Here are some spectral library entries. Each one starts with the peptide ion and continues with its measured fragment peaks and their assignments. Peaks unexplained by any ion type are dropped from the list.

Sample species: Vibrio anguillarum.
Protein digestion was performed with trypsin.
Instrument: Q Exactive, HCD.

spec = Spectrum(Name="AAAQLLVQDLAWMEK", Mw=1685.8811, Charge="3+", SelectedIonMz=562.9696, x=np.array([143.082, 159.092, 147.113, 129.102, 407.196, 342.179, 455.264, 130.086, 258.145, 271.140, 276.156, 214.119, 664.313, 593.276, 313.188, 300.156, 568.346, 427.269, 343.161, 1003.457, 384.224, 438.235, 355.235]), i=np.array([1.00, 0.96, 0.85, 0.74, 0.67, 0.66, 0.66, 0.53, 0.45, 0.38, 0.38, 0.31, 0.29, 0.28, 0.25, 0.24, 0.22, 0.21, 0.21, 0.18, 0.11, 0.11, 0.08]), annotation=["b2", "Imm-W", "y1", "y1-H2O", "y3", "b4", "b5", "y1-NH3", "y2-H2O", "internal AAQ", "y2", "b3", "y5", "y4", "internal AQL", "internal DLA", "b6", "a5", "internal VQD", "y8-NH3", "internal AAQL", "b5-NH3", "internal QLL"])
Estimated confidence: 99%